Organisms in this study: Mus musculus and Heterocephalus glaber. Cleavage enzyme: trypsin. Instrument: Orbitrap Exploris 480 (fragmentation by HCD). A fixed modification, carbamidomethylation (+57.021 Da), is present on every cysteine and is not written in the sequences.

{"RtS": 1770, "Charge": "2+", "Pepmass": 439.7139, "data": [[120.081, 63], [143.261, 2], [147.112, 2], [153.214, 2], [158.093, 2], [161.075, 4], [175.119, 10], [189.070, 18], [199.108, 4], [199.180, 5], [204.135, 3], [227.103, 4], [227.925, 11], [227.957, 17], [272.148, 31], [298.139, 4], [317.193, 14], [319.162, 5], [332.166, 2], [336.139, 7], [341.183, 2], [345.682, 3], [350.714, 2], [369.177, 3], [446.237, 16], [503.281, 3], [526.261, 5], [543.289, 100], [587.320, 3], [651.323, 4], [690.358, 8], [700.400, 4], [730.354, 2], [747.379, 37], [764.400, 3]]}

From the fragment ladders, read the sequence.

At charge 2+, a precursor m/z of 439.7139 gives a neutral mass of 877.413 Da.

y ladder as read from the C-terminus, with water plus a proton (19.018) as the base:
y1 175.119: +156.101 = R
y3 317.193: +142.074 = a gap consistent with A + A
y4 446.237: +129.044 = E
y5 543.289: +97.052 = P
y6 690.358: +147.069 = F
y7 747.379: +57.021 = G
The whole peptide (MH+) lies 131.04 above the last y ion, matching M

The b ions, taken from the N-terminus, build up from a proton (1.007):
b2 189.070: +188.063 = a mass that would fit G + M, or S + T
b3 336.139: +147.069 = F

Reading, N- to C-terminus: MGFPE<142.074>R (unresolved stretches are given as masses).

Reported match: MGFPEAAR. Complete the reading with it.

- AA: calculated 142.074, observed 142.074
The peptide's calculated mass is 877.412 Da.

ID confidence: firm, 99%
Peak identities: 175.12 y1+; 317.19 y3+; 446.24 y4+; 543.29 y5+; 272.15 y5++; 690.36 y6+; 345.68 y6++; 747.38 y7+; 189.07 b2+; 336.14 b3+; 158.09 y1-NH3+; 526.26 y5-NH3+; 730.35 y7-NH3+; 161.08 a2+; 199.11 int. PE-CO; 227.10 int. PE; 298.14 int. PEA; 369.18 int. PEAA; 120.08 imm. F